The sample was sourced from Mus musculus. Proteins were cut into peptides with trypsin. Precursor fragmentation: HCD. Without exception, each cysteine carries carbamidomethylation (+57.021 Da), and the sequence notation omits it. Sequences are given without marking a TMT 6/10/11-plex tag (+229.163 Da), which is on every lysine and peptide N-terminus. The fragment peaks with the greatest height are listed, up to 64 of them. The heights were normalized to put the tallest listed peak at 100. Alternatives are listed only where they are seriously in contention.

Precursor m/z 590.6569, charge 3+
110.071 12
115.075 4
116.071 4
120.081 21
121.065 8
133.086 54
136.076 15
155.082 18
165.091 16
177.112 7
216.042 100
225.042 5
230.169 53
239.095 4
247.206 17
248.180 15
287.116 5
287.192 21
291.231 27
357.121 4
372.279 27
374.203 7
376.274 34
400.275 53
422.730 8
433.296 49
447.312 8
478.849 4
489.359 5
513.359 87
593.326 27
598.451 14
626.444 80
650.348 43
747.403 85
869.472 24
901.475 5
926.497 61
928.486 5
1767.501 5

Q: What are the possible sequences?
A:
1. GILLY(+79.97)GPPGCGK - 0.99

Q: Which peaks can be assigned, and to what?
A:
- imm(Y), 136.08
- internal GP, 155.08
- imm(Y(ph)), 216.04
- whole tag, 230.17
- b1, 287.19
- internal LY(+79.97), 357.12
- a2, 372.28
- y5++, 374.20
- y1, 376.27
- b2, 400.28
- y6++, 422.73
- y2, 433.30
- b3, 513.36
- y3, 593.33
- a4, 598.45
- b4, 626.44
- y4, 650.35
- y5, 747.40
- b5, 869.47
- y7, 901.48
- b6, 926.50

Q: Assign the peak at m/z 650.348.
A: Assignment for m/z 650.348: y4, i.e. the last 4 residues (GCGK), charge 1+.